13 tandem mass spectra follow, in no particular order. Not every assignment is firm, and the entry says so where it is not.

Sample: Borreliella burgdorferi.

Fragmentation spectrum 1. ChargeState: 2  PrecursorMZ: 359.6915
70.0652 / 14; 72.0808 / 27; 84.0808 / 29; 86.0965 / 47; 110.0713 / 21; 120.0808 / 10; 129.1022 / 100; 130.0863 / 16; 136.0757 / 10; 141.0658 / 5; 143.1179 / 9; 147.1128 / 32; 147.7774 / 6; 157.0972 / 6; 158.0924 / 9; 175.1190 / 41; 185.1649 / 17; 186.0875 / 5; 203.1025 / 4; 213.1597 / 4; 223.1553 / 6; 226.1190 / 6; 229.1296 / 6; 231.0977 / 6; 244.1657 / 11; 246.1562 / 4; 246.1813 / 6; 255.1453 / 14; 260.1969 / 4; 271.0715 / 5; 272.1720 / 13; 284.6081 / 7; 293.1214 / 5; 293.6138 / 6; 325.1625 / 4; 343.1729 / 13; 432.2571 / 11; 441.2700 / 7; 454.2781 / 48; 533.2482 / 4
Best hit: KGGN[+0.9840]DVK, very strong
PTMs: deamidation on N4 | Chemical formula: C29H51N9O12 | Precursor error: +3.8 ppm | Intensity explained: 37%
Fragment ions:
mz,ion
72.08,immonium V
84.08,immonium K-NH3
129.10,y1-H2O
130.09,y1-NH3
147.11,y1
226.12,b3-NH3
246.18,y2
533.25,y5

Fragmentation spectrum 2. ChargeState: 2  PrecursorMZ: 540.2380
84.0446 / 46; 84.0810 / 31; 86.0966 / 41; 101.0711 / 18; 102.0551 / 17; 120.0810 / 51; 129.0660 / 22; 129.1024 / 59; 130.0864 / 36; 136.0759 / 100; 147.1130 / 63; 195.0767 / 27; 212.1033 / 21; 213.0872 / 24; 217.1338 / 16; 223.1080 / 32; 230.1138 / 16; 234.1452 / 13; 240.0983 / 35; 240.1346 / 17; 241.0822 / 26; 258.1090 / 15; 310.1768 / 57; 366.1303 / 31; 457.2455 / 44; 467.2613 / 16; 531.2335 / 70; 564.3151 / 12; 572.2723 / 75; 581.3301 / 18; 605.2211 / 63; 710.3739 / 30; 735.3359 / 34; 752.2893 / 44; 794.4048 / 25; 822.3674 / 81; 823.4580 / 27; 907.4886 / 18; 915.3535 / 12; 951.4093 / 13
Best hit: QESYN[+0.9840]FYK, very strong
PTMs: deamidation on N5 | Chemical formula: C50H66N10O17 | Precursor error: +0.7 ppm | Intensity explained: 74%
Fragment ions:
mz,ion
84.04,immonium E-H2O
84.08,immonium K-NH3
101.07,a1
102.06,immonium E
120.08,immonium F
129.10,y1-H2O
130.09,y1-NH3
136.08,immonium Y
147.11,y1
230.11,a2
240.10,b2-H2O
241.08,b2-NH3
258.11,b2
310.18,y2
366.13,int(SYN[+0.9840])
457.25,y3
531.23,p-H2O(2+)
572.27,y4
605.22,b5-H2O
735.34,y5
752.29,b6-H2O
822.37,y6
915.35,b7-H2O
951.41,y7

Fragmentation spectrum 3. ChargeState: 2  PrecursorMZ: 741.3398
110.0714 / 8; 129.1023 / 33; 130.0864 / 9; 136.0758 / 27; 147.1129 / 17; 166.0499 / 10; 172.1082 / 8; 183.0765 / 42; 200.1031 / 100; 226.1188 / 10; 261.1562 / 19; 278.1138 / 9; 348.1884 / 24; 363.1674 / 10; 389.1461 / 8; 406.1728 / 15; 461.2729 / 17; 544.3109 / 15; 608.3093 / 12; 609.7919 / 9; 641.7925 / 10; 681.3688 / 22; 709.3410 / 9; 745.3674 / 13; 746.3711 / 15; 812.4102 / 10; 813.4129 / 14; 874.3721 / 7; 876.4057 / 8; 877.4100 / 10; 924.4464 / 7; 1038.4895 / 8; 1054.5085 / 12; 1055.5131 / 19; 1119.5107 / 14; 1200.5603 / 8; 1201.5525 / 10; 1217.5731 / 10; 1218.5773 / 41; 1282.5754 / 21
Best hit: AQYN[+0.9840]QMHM[+15.9949]LSNK, very weak; else AQYNQMHM[+15.9949]LSNK as its M+1 isotope, very weak; else AQYNQ[+0.9840]MHM[+15.9949]LSNK, very weak
The extra dalton could be deamidation or an isotope peak.
Fragment ions for the leading candidate:
mz,ion
110.07,immonium H
129.10,y1-H2O
130.09,y1-NH3
136.08,immonium Y
147.11,y1
172.11,a2
183.08,b2-NH3
200.10,b2
261.16,y2
348.19,y3
363.17,b3
461.27,y4
544.31,y5-CH4SO
608.31,y5
681.37,y6-CH4SO
709.34,p-CH4SO(2+)
745.37,y6
812.41,y7-CH4SO
876.41,y7

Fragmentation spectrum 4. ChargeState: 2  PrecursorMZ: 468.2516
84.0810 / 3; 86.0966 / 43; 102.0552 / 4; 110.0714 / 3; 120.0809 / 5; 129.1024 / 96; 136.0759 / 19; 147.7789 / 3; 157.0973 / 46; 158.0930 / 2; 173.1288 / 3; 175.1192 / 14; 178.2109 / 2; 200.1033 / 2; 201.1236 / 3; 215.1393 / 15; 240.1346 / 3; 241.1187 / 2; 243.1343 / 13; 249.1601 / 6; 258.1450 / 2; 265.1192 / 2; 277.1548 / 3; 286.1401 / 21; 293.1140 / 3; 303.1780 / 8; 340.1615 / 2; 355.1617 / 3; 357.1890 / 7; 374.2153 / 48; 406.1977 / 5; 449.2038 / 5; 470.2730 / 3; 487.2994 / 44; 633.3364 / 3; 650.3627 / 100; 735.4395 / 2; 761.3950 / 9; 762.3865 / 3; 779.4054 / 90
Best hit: [+42.0106]-IEYIAQR as its M+1 isotope, strong
PTMs: acetylation on the N-terminus | Chemical formula: C42H67N11O13 | Intensity explained: 64%
Fragment ions:
mz,ion
86.10,immonium L/I
102.06,immonium E
136.08,immonium Y
158.09,y1-NH3
175.12,y1
200.10,int(AQ)
249.16,int(YI-CO)
265.12,int(EY-CO)
277.15,int(YI)
293.11,int(EY)
303.18,y2
357.19,y3-NH3
374.22,y3
406.20,int(EYI)
470.27,y4-NH3
487.30,y4
633.34,y5-NH3
650.36,y5
761.40,y6-H2O
762.39,y6-NH3
779.41,y6

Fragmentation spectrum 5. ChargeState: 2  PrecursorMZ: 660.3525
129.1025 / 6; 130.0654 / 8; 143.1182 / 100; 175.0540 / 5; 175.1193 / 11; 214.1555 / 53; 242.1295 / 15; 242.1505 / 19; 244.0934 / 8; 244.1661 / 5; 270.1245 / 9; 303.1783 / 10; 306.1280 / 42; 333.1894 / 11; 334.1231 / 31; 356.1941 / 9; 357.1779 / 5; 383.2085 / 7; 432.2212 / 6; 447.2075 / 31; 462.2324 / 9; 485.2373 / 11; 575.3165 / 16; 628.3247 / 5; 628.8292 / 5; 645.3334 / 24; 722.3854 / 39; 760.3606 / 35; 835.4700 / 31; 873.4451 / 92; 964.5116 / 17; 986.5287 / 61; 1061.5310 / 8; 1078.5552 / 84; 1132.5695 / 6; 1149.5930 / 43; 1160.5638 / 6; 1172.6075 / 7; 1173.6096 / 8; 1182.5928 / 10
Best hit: none found

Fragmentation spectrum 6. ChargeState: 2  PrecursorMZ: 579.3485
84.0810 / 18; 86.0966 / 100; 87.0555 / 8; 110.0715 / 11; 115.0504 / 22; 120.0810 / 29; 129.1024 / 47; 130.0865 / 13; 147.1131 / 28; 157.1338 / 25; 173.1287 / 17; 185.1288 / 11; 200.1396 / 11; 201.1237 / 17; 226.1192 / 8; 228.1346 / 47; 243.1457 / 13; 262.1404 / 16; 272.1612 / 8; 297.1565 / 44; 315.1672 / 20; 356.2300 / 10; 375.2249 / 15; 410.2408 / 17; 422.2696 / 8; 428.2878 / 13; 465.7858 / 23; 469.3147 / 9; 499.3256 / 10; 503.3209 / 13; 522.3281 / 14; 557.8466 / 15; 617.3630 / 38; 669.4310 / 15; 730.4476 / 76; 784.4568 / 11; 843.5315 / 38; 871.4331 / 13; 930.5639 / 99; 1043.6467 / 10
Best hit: KN[+0.9840]ALIKN[+0.9840]NIK, very weak; else KN[+0.9840]LAIKN[+0.9840]NIK, very weak
The peaks leave doubt about the order of one residue pair.
Fragment ions for the leading candidate:
mz,ion
84.08,immonium K-NH3
86.10,immonium L/I
87.06,immonium N
129.10,y1-H2O
130.09,y1-NH3
147.11,y1
157.13,int(AL-CO)
185.13,int(AL)
200.14,int(NI-CO)
226.12,b2-H2O
228.13,int(NI)
297.16,b3-H2O
315.17,b3
356.23,y3-H2O
410.24,b4-H2O
422.27,y7(2+)
617.36,y5
669.43,b6
730.45,y6
784.46,b7
843.53,y7

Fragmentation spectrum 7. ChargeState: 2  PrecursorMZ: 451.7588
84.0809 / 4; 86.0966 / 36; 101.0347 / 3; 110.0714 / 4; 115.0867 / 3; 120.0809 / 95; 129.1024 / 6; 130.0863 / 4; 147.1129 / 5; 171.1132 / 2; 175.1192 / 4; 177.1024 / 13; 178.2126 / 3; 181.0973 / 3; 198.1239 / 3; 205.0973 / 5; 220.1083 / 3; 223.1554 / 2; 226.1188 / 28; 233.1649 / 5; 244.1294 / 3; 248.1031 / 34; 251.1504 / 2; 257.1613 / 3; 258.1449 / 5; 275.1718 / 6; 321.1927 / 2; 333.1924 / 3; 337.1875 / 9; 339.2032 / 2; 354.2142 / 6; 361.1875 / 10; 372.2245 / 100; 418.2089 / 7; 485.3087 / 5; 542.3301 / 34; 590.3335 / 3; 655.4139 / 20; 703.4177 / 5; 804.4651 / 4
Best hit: [+42.0106]-GFLGIPQK as its M+1 isotope, strong
PTMs: acetylation on the N-terminus | Chemical formula: C43H68N10O11 | Intensity explained: 74%
Fragment ions:
mz,ion
84.08,immonium K-NH3
86.10,immonium L/I
120.08,immonium F
129.10,y1-H2O
130.09,y1-NH3
147.11,y1
171.11,int(LG)
198.12,int(PQ-CO)
226.12,int(PQ)
257.16,y2-H2O
258.14,y2-NH3
275.17,y2
339.20,int(IPQ)
354.21,y3-H2O
372.22,y3
485.31,y4
542.33,y5
655.41,y6

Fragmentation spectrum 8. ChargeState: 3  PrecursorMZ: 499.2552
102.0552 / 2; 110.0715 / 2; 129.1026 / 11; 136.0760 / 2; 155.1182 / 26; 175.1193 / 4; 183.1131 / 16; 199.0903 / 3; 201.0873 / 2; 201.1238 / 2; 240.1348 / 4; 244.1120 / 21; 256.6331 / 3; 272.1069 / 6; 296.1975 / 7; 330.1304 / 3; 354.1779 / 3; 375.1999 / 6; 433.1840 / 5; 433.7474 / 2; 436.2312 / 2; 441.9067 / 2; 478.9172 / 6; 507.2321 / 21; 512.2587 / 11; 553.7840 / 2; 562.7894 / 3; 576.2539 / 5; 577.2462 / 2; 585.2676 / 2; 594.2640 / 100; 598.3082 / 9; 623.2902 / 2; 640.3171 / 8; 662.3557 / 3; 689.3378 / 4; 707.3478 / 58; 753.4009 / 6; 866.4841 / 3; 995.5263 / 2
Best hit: [+42.0106]-EKAEELLQHAER as its M+1 isotope, very strong
PTMs: acetylation on the N-terminus | Chemical formula: C63H103N19O23 | Intensity explained: 18%
Fragment ions:
mz,ion
102.06,immonium E
110.07,immonium H
175.12,y1
256.63,y4(2+)
375.20,y3
433.75,y7(2+)
441.91,y11(3+)
512.26,y4
553.78,y9-H2O(2+)
562.79,y9(2+)
598.31,y10(2+)
623.29,y5-NH3
640.32,y5
662.36,y11(2+)
753.40,y6
866.48,y7
995.53,y8

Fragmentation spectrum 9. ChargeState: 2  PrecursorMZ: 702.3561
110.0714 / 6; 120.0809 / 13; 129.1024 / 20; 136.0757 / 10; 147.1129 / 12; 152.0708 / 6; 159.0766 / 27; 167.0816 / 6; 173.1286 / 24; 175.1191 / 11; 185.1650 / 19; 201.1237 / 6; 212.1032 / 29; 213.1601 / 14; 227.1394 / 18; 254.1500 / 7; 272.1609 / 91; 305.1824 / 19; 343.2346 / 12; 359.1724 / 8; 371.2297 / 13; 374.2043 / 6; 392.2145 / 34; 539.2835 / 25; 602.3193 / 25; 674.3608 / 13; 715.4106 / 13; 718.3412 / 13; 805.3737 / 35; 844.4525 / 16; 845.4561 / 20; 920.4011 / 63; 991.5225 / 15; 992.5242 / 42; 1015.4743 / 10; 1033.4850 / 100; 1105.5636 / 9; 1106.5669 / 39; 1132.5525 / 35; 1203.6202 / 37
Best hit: no confident match

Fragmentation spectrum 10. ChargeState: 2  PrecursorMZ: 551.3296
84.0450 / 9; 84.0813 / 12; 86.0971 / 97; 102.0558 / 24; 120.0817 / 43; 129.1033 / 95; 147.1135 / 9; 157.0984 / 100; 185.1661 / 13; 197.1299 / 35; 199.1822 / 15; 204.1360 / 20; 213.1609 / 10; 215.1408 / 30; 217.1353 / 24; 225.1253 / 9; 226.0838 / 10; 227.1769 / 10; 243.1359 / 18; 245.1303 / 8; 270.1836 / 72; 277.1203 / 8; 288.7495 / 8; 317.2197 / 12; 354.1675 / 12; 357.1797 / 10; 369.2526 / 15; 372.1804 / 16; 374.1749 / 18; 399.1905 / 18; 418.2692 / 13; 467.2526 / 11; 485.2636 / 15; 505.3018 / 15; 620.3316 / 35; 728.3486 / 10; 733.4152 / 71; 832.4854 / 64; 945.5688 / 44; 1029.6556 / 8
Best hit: [+42.0106]-ILVIDSTIGK as its M+1 isotope, strong
PTMs: acetylation on the N-terminus | Chemical formula: C50H89N11O16 | Intensity explained: 46%
Fragment ions:
mz,ion
84.08,immonium K-NH3
86.10,immonium L/I
129.10,y1-H2O
147.11,y1
204.14,y2
317.22,y3
418.27,y4
505.30,y5
620.33,y6
733.42,y7
832.49,y8
945.57,y9

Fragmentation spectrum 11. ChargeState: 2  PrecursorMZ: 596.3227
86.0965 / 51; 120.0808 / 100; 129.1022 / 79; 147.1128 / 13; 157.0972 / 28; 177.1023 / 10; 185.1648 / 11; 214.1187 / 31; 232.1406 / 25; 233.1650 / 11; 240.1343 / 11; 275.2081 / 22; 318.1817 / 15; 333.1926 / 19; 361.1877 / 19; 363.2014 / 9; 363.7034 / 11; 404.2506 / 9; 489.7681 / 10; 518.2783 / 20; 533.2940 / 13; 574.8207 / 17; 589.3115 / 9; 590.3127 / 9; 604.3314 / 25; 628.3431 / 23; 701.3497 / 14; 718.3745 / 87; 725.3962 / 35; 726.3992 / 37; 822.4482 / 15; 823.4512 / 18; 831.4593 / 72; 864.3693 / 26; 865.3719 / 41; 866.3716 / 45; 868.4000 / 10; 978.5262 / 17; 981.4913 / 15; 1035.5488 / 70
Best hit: [+42.0106]-LGFINAEEKK as its M+1 isotope, strong
PTMs: acetylation on the N-terminus | Chemical formula: C54H87N13O17 | Intensity explained: 56%
Fragment ions:
mz,ion
86.10,immonium L/I
120.08,immonium F
129.10,y1-H2O
147.11,y1
275.21,y2
318.18,int(GFI)
404.25,y3
489.77,y8(2+)
518.28,y9(2+)
533.29,y4
604.33,y5
701.35,y6-NH3
718.37,y6
831.46,y7
978.53,y8
1035.55,y9

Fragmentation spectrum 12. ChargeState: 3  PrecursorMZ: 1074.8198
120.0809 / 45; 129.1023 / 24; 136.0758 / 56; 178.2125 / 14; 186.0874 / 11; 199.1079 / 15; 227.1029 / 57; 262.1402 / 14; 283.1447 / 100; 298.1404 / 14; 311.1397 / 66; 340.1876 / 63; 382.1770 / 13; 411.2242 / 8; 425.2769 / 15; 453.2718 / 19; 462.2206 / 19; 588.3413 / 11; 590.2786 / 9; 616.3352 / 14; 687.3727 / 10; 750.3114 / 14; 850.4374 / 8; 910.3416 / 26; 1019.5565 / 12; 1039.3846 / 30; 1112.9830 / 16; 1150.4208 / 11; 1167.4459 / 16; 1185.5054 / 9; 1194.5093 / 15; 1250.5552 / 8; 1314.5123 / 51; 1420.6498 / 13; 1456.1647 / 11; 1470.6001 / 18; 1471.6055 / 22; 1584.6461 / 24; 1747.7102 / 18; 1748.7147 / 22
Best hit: unassigned

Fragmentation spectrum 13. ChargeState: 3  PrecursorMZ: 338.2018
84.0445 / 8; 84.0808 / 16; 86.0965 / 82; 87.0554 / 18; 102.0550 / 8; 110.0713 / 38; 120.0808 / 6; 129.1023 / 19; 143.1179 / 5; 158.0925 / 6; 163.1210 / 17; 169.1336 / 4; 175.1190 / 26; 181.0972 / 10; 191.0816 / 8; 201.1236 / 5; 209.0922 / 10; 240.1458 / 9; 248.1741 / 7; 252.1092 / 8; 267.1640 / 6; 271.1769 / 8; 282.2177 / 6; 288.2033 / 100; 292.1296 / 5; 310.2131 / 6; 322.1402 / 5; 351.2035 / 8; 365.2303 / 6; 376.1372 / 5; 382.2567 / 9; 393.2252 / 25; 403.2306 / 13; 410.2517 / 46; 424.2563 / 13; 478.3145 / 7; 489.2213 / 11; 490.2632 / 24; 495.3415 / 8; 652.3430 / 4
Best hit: no confident match